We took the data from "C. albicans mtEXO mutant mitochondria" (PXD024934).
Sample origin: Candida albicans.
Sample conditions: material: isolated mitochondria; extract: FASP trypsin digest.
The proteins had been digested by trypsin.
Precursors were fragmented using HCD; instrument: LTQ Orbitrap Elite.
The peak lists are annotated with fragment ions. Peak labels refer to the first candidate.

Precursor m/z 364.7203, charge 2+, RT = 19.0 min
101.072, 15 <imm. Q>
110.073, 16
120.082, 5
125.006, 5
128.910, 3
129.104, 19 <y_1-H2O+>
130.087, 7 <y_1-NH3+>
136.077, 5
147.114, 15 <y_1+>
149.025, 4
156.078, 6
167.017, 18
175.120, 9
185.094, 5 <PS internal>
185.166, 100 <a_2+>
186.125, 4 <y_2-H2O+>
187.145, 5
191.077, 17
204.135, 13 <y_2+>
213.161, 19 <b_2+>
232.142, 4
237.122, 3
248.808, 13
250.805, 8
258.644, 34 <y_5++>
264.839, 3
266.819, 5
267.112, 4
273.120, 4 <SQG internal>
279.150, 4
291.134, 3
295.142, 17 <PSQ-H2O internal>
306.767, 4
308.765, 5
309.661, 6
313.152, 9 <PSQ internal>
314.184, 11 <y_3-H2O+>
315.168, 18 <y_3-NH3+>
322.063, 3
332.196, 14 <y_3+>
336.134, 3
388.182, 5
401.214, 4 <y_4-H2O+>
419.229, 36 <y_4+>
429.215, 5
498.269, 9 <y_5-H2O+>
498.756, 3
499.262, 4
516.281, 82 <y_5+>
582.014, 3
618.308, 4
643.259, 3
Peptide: IVPSQGK
Reliability: firm
PTMs: none; Cleavages seen: 5 of 6; Protein match: Nuo1p (NUO1, A0A1D8PU10); Species: Candida albicans; Precursor neutral mass: 727.426 Da